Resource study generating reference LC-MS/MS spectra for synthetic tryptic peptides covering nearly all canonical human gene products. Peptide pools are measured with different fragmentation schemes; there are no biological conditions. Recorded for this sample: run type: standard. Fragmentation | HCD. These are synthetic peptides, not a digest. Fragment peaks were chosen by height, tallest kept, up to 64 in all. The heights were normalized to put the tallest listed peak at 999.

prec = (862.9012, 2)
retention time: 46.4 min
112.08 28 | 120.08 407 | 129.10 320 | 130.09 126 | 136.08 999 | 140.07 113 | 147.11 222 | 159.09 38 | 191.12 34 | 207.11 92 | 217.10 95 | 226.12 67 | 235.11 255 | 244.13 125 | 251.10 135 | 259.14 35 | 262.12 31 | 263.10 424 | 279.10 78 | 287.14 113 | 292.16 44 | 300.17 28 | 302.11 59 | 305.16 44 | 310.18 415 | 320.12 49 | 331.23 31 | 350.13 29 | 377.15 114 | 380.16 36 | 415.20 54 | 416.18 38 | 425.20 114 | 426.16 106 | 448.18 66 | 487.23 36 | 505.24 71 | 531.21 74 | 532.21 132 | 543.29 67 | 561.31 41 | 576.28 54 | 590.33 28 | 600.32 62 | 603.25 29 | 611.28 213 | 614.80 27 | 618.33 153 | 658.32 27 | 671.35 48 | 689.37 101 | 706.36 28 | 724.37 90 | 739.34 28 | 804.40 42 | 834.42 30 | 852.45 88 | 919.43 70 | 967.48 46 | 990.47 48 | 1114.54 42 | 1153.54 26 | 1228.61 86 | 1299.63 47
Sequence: FDYAGGFDKIWDYK [very high, 99%]
PTMs: none | Monoisotopic mass: 1723.7882 Da | Share of listed intensity explained: 72% | Bonds covered: 10 of 13 | Neutral mass: 1723.788 Da
Fragment ions: 120.08 (imm F), 129.10 (y1-H2O), 130.09 (y1-NH3), 136.08 (imm Y), 147.11 (y1), 159.09 (imm W), 235.11 (a2), 244.13 (DK internal), 251.10 (DY-CO internal), 262.12 (GGF internal), 263.10 (b2), 279.10 (DY internal), 292.16 (y2-H2O), 300.17 (IW internal), 302.11 (WD internal), 310.18 (y2), 320.12 (GFD internal), 350.13 (DYA internal), 377.15 (GGFD internal), 415.20 (IWD internal), 425.20 (y3), 426.16 (b3), 543.29 (DKIW internal), 611.28 (y4), 614.80 (y10^2), 706.36 (y5-H2O), 724.37 (y5), 852.45 (y6), 967.48 (y7), 1228.61 (y10), 1299.63 (y11)